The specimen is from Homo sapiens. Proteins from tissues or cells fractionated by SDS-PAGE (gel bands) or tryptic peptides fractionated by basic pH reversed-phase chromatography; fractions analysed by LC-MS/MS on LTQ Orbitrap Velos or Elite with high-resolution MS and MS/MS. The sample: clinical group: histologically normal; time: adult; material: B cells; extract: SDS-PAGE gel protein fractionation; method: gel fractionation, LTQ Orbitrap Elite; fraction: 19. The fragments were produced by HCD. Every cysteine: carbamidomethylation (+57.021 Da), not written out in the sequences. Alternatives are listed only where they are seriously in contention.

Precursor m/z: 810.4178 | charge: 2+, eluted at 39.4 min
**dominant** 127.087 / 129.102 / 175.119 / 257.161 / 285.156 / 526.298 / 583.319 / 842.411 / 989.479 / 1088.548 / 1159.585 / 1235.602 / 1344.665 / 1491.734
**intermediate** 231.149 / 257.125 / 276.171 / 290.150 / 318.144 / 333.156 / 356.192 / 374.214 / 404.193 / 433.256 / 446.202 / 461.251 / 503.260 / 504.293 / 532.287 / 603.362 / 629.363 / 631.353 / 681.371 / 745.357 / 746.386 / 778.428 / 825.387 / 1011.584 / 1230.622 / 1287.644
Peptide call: KFGGAAVFPNQEQAR (0.99)
Mods: none
Chemical formula: C72H110N22O21
Calculated monoisotopic mass: 1618.8216 Da
Mass error: -0.3 ppm
Backbone bonds with an ion: 12 of 14
Protein match: Thymidine phosphorylase (TYMP, P19971)
Observed mass: 1618.821 Da
Peaks accounted for: y1 at 175.119, internal GGAA at 257.125, b2 at 276.171, internal FGGA at 333.156, y3 at 374.214, a5 at 433.256, b5 at 461.251, y4 at 503.260, a6 at 504.293, b6 at 532.287, a7 at 603.362, b7 at 631.353, y6 at 745.357, b8 at 778.428, y7-NH3 at 825.387, y7 at 842.411, y8 at 989.479, y9 at 1088.548, y10 at 1159.585, y11 at 1230.622, y12 at 1287.644, y13 at 1344.665, y14 at 1491.734